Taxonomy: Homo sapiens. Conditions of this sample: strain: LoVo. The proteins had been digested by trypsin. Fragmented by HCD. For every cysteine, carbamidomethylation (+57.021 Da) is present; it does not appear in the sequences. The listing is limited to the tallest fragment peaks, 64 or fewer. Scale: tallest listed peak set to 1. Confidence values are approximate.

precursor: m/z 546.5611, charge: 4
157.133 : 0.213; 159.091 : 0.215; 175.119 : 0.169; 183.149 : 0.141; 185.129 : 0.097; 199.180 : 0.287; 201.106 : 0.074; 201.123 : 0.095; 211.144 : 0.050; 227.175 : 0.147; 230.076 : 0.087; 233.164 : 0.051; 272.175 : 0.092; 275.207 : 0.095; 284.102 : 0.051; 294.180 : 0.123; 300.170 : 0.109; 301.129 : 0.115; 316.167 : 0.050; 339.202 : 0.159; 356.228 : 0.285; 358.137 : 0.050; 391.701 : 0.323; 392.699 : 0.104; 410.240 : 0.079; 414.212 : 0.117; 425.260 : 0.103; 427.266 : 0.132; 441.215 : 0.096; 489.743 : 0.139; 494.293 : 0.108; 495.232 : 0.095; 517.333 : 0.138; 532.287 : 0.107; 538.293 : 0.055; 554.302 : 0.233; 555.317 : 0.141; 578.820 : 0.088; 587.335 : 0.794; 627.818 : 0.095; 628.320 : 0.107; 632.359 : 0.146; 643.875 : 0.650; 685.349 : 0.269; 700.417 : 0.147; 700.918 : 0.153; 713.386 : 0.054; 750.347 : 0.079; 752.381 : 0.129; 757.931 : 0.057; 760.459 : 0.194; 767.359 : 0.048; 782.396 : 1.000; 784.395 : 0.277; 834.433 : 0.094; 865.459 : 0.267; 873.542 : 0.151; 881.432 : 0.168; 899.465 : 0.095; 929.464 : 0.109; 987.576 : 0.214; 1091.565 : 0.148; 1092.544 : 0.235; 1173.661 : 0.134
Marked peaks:
y2 +KK 275.207
y4 +EL 517.333
y5 +D 632.359
y6 +K 760.459
y7 +I 873.542
y8 +N 987.576
y8(2+) 494.293
y9 +W 1173.661
y9(2+) 587.335
y10(2+) +I 643.875
y11(2+) +L 700.417
y12(2+) +D 757.931
b3 +(carb)-ALK 356.228
b4 +A 427.266
b7 +QND 784.395
b7(2+) 392.699
y9-NH3(2+) 578.820
b3-NH3 339.202
b4-NH3 410.240
b5-NH3 538.293
b7-NH3 767.359
int. LI-CO 199.180
int. LI 227.175
int. ND 230.076
int. IW-CO 272.175
int. IW 300.170
int. WN 301.129
int. QND 358.137
int. IWN 414.212
W immonium 159.091
y11(2+) M+1 700.918
Possible peptides:
#1 (carb)-ALKAQNDLIWNIKDELKK, probability 99%
Monoisotopic mass: 2182.2110 Da
Explained intensity: 51%
Protein match: Poly [ADP-ribose] polymerase 1 (PARP1, P09874)
Position in protein: 237-254
Order not fixed by the main ion series: A1-K3, Q5-N6, E15-L16
Probably co-isolated: NKDHPAFAPLYFPMELHR, 4+, precursor 546.53. Ions: y1 175.119, y3 425.260, b4 495.232, y4 554.302, y6 782.396, y7 929.464, b10 1091.565